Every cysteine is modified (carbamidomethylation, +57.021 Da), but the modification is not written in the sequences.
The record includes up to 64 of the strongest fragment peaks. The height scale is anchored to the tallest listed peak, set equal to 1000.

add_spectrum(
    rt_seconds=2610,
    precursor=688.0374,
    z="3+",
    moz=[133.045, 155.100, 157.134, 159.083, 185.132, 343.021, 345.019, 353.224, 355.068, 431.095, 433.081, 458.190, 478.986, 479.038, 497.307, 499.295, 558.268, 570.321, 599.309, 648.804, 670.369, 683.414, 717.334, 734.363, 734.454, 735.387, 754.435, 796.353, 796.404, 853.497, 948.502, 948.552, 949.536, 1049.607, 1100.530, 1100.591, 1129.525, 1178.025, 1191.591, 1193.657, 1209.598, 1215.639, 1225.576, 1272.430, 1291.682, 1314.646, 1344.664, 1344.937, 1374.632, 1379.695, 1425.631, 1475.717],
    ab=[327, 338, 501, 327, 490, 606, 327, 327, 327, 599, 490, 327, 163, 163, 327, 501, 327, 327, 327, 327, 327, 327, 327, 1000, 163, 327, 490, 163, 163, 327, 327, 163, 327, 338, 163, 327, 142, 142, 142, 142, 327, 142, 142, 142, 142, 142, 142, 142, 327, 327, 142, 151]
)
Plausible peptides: {"LAATVLNAVCTTIWNSLSK": 0.90}
Modifications: only the fixed ones
Molecular formula: C91H152N24O28S
Calculated monoisotopic mass: 2061.0929 Da
Mass error: -1.2 ppm
Intensity explained: 21%
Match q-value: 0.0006
Stretches of unproven order: L1-A2, A3-N7, C10-T11, I13-K19
Peak assignments: a2 (157.134), b2 (185.132), b7 (683.414), b8 (754.435), y8 (948.502), y10-H2O (1191.591), y10 (1209.598), b12 (1215.639), y12 (1379.695), y13-H2O (1475.717)

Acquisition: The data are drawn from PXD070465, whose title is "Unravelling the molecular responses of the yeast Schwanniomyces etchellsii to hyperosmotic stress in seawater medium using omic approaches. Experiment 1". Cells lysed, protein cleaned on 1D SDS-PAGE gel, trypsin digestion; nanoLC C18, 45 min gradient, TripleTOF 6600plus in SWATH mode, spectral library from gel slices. The sample was digested using trypsin. Note that the instrument was TripleTOF 6600+.